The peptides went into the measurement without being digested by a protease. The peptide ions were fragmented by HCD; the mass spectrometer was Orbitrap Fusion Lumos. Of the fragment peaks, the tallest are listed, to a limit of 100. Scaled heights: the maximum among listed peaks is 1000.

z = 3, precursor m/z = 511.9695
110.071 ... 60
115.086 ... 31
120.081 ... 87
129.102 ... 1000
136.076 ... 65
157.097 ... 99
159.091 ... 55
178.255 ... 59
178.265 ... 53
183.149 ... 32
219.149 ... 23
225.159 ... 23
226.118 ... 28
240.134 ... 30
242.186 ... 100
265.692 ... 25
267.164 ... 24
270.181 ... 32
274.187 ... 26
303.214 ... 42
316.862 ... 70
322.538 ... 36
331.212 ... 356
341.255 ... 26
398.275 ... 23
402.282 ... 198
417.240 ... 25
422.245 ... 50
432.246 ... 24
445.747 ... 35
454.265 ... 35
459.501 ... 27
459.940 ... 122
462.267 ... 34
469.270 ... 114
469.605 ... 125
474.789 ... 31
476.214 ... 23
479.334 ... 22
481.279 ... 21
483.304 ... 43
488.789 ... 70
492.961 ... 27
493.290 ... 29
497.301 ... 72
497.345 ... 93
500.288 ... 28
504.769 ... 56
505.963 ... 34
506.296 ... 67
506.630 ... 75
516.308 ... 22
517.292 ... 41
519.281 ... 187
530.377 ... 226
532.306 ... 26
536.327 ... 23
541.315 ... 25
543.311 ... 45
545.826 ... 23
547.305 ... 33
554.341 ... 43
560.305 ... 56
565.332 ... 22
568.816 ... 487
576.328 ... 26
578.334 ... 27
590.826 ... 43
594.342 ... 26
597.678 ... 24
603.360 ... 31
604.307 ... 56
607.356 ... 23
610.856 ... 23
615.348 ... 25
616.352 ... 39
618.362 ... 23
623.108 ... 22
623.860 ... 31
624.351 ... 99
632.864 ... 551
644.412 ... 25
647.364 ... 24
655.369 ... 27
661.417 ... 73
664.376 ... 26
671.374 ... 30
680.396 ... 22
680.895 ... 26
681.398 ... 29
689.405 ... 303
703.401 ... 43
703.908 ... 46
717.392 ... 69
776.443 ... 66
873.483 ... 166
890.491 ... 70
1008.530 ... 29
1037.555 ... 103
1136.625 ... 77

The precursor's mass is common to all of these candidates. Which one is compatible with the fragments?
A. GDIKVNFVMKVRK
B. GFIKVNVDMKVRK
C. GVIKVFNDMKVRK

Candidate C, GVIKVFNDMKVRK. b and y ion matches: 8 for A, 9 for B and 22 for C.

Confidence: 99%
Fragment ions: immonium F at 120.081, a(2)+ at 129.102, b(2)+ at 157.097, a(3)+ at 242.186, y(4)++ at 265.692, b(3)+ at 270.181, y(2)+ at 303.214, y(5)++ at 331.212, internal-VIK at 341.255, b(4)+ at 398.275, y(3)+ at 402.282, y(10)+++ at 422.245, y(7)++ at 445.747, y(11)+++ at 459.940, internal-VFND at 476.214, b(5)-H2O+ at 479.334, y(12)+++ at 492.961, b(5)+ at 497.345, prec-H2O+++ at 505.963, prec-NH3+++ at 506.296, prec-NH3+++ isotope at 506.630, y(8)++ at 519.281, y(4)+ at 530.377, y(9)-NH3++ at 560.305, y(9)++ at 568.816, b(11)++ at 616.352, y(10)-H2O++ at 623.860, y(10)-NH3++ at 624.351, y(10)++ at 632.864, b(6)+ at 644.412, y(5)+ at 661.417, y(11)-H2O++ at 680.396, y(11)-NH3++ at 680.895, y(11)-NH3++ isotope at 681.398, y(11)++ at 689.405, y(6)+ at 776.443, b(8)+ at 873.483, y(7)+ at 890.491, y(8)+ at 1037.555, y(9)+ at 1136.625